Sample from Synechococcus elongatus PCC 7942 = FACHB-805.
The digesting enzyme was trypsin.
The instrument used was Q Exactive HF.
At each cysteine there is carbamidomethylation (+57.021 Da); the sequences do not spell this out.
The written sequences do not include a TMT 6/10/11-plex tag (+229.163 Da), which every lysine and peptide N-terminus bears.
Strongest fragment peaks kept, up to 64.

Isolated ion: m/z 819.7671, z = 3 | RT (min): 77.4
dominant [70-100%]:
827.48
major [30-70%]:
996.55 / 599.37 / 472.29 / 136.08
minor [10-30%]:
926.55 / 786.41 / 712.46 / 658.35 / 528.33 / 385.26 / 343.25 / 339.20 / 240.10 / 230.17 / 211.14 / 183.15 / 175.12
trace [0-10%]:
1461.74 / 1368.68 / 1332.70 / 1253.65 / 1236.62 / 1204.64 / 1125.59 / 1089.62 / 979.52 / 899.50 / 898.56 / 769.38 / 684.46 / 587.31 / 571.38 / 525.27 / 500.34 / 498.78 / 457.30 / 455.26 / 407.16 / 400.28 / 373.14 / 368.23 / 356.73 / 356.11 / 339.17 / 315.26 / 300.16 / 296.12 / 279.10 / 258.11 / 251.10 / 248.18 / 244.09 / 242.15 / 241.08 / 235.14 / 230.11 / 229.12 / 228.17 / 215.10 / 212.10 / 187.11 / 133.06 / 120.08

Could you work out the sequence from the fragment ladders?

Converting the precursor at m/z 819.7671 (3+) to neutral mass gives 2456.279 Da.

y series | from C-terminus | start H2O + H+ (19.018):
y1 175.12: +156.10 = R
y3 385.26: +210.14 = a gap that may be L/I + P (this step gives no order)
y4 472.29: +87.03 = S
y5 587.31: +115.02 = D
y6 658.35: +71.04 = A
y7 786.41: +128.06 = Q
y8 899.50: +113.09 = L/I
y9 996.55: +97.05 = P
y10 1125.59: +129.04 = E
y11 1253.65: +128.06 = Q
y12 1368.68: +115.03 = D
Final y -> MH+: 1088.61 = a gap (residues unknown)

b ions: N-terminus first, starting mass one proton (1.007):
b1 343.25: +342.24 = L/I with the terminal +229.16
b2 400.28: +57.03 = G
b3 457.30: +57.02 = G
b4 528.33: +71.03 = A
b5 599.37: +71.04 = A
b6 712.46: +113.09 = L/I
b7 827.48: +115.02 = D
b8 926.55: +99.07 = V
b9 1089.62: +163.07 = Y
b10 1204.64: +115.02 = D
b11 1332.70: +128.06 = Q
b12 1461.74: +129.04 = E

So far the sequence reads LGGAALDVYDQEPLQADS(210.14 Da)R, with masses in place of the unread parts. Mass does not tell L from I, so L stands for either.

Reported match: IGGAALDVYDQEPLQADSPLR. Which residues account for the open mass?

The gap of 210.14 is PL, calculated 210.137.
The whole peptide comes to 2456.275 Da, against 2456.279 measured.

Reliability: very strong
Matched peaks:
mz,ion
136.08,imm(Y)
175.12,y_1
183.15,internal-PL-CO
187.11,internal-DV-CO
211.14,internal-PL
215.10,internal-DV
229.12,internal-LD
230.11,internal-QE-CO
230.17,tag ion
240.10,internal-QE-H2O
242.15,internal-LQ
244.09,internal-DQ
251.10,internal-YD-CO
258.11,internal-QE
279.10,internal-YD
300.16,internal-ALD
315.26,a_1
339.20,internal-PLQ
343.25,b_1
368.23,y_3-NH3
373.14,internal-DQE
385.26,y_3
400.28,b_2
407.16,internal-YDQ
455.26,y_4-NH3
457.30,b_3
472.29,y_4
498.78,y_9^2
500.34,a_4
525.27,internal-PLQAD
528.33,b_4
571.38,a_5
587.31,y_5
599.37,b_5
658.35,y_6
684.46,a_6
712.46,b_6
769.38,y_7-NH3
786.41,y_7
827.48,b_7
898.56,a_8
899.50,y_8
926.55,b_8
979.52,y_9-NH3
996.55,y_9
1089.62,b_9
1125.59,y_10
1204.64,b_10
1236.62,y_11-NH3
1253.65,y_11
1332.70,b_11
1368.68,y_12
1461.74,b_12